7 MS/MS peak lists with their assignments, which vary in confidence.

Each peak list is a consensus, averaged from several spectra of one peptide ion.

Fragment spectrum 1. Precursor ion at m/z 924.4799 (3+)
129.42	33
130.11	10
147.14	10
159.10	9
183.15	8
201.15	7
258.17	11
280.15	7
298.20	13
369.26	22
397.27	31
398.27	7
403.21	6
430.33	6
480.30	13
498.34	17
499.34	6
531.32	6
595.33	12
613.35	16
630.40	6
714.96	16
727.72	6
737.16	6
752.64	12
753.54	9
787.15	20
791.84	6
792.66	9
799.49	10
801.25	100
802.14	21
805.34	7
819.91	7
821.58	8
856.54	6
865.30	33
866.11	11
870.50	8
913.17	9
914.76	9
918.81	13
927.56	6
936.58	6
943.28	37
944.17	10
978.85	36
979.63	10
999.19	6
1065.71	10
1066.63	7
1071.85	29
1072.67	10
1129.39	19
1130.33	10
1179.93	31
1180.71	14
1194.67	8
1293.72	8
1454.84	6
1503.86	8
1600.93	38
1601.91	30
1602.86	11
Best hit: QSVVTDWAGVKPPLVEEDREFLEK
Probability correct: 0.99
Mods: none; Formula: C125H195N31O40; Theoretical neutral mass: 2770.4178 Da; Bonds covered: 16 of 23
Peak annotations: y1-17 130.11 | y1 147.14 | W immonium 159.10 | y2-18 or b5^2+ 258.17 | b3-17 298.20 | b4-17 397.27 | b4-17 M+1 398.27 | b5-17 498.34 | b5-17 M+1 499.34 | b6-17 613.35 | b6 630.40 | y18^3+ 714.96 | y12^2+ 752.64 | y20^3+ 787.15 | y13-18^2+ 791.84 | b7-17 799.49 | y13^2+ 801.25 | y21^3+ 819.91 | y6 821.58 | y14^2+ 865.30 | b8-17 870.50 | y15^2+ 914.76 | b9-17 927.56 | y7 936.58 | y16^2+ 943.28 | y17^2+ 978.85 | y8 1065.71 | y8 M+1 1066.63 | y18^2+ 1071.85 | y19^2+ 1129.39 | y20^2+ 1179.93 | y9 1194.67 | y10 1293.72 | y12 1503.86 | y13 1600.93 | y13 M+1 1601.91

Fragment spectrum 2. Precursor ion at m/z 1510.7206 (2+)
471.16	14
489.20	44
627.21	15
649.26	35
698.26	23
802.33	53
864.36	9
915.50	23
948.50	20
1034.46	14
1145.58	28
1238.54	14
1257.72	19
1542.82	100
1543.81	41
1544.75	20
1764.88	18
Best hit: LM[Oxidation]N[Deamidated]GNNTGPINLGNPGEFTM[Oxidation]LELAENVK
Probability correct: 0.45
Lower-ranked matches: LM[Oxidation]NGN[Deamidated]NTGPINLGNPGEFTM[Oxidation]LELAENVK (0.10)
Peak annotations (best match): y4-18 471.16 | y4 489.20 | y7 802.33 | y8 915.50 | y10-18 1145.58 | b12-18 1238.54 | y16 1764.88

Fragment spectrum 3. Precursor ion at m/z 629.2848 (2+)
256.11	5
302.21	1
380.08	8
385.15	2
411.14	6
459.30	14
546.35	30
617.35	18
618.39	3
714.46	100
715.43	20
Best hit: QTS[Phospho]FPASIGNR
Probability correct: 0.60
Lower-ranked matches: QT[Phospho]SFPASIGNR (0.30)
Peak annotations (best match): b3-17 380.08 | y4 459.30 | y5 546.35 | y6 617.35 | y6 M+1 618.39 | y7 714.46 | y7 M+1 715.43

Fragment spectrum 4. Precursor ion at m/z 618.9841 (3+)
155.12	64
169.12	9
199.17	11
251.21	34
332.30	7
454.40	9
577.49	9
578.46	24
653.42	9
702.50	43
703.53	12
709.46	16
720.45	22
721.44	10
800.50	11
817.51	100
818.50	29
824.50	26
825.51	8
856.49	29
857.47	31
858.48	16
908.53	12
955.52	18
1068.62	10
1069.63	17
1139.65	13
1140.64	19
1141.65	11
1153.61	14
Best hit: LHVIDMDTIDVSNLNR
Probability correct: 0.90
Mods: none; Formula: C78H131N23O27S; Theoretical neutral mass: 1853.9305 Da; Bonds covered: 6 of 15
Peak annotations: b2 251.21 | b3-18 332.30 | b8-18^2+ 454.40 | b10^2+ 577.49 | b5 578.46 | y6 702.50 | y6 M+1 703.53 | b6 709.46 | y7-17 800.50 | y7 817.51 | y7 M+1 818.50 | b7 824.50 | b7 M+1 825.51 | b10 1153.61

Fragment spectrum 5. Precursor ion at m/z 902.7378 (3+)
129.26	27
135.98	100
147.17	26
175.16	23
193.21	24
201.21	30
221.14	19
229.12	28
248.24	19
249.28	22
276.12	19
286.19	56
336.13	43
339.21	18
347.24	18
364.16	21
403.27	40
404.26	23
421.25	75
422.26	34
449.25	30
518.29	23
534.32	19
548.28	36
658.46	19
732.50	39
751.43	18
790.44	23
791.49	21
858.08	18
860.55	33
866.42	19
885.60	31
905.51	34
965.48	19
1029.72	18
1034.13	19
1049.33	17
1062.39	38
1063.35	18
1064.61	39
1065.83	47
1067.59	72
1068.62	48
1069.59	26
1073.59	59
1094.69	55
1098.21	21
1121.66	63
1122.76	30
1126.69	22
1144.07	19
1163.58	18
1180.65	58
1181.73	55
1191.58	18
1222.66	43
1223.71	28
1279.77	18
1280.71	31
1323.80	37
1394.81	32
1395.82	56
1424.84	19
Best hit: LN[Deamidated]GYISSDC[Carbamidomethyl]DSVDVLYNNQHYTK
Probability correct: 0.99
Mods: deamidation on N2 and carbamidomethylation on C9; Formula: C116H172N30O43S; Theoretical neutral mass: 2705.1915 Da; Bonds covered: 12 of 22
Peak annotations: y1-18 129.26 | Y immonium 135.98 | y1 147.17 | a2 201.21 | b2 229.12 | y2 248.24 | b3 286.19 | b4 449.25 | a5 or y8^2+ 534.32 | y4 548.28 | y5-18 658.46 | y6 790.44 | y17^2+ 1029.72 | y8 1067.59 | y8 M+1 1068.62 | y9-17 1163.58 | y9 1180.65 | y10 1279.77 | b22^2+ 1280.71 | y11 1394.81

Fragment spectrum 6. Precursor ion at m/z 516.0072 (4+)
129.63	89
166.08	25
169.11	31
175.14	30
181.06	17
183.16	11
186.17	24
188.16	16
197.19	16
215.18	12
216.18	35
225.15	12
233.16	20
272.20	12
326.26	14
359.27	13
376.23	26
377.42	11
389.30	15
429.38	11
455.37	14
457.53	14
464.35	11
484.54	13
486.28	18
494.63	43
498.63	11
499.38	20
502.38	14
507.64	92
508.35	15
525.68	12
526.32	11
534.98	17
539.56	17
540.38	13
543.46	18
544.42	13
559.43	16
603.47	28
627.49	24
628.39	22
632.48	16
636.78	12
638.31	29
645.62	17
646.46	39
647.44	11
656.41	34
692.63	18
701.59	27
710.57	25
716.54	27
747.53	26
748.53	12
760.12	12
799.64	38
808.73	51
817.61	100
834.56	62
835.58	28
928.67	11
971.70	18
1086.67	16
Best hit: MEGKPVEGFN[Deamidated]HSTSSLLAR
Probability correct: 0.99
Mods: deamidation on N10; Formula: C88H141N25O30S; Theoretical neutral mass: 2059.9997 Da; Bonds covered: 11 of 18; From protein: Glucose-6-phosphate isomerase, cytosolic (PHI1, P49105); Protein positions: 531-549
Peak annotations: y1 175.14 | a2 233.16 | b5^2+ 272.20 | y3 359.27 | y4-17 455.37 | y9^2+ 486.28 | b5-17 526.32 | y15^3+ 539.56 | b5 543.46 | y5 559.43 | y6 646.46 | y6 M+1 647.44 | y13^2+ 710.57 | y7 747.53 | y7 M+1 748.53 | y14^2+ 760.12 | y15-18^2+ 799.64 | y15^2+ 808.73 | y8 834.56 | y8 M+1 835.58 | y9 971.70 | y10 1086.67

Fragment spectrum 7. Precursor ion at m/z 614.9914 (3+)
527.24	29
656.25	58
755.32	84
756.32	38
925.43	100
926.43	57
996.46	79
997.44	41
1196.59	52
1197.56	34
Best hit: LGESFISLAGIVENEHK
Probability correct: 0.90
Mods: none; Formula: C82H131N21O27; Theoretical neutral mass: 1841.9523 Da; Bonds covered: 6 of 16
Peak annotations: y4 527.24 | y5 656.25 | y6 755.32 | y6 M+1 756.32 | y8 925.43 | y8 M+1 926.43 | y9 996.46 | y9 M+1 997.44 | y11 1196.59 | y11 M+1 1197.56

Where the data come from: Source organism: Zea mays. Fragmentation was done with HCD. Fragment masses are of low resolution, good to about 0.5 m/z.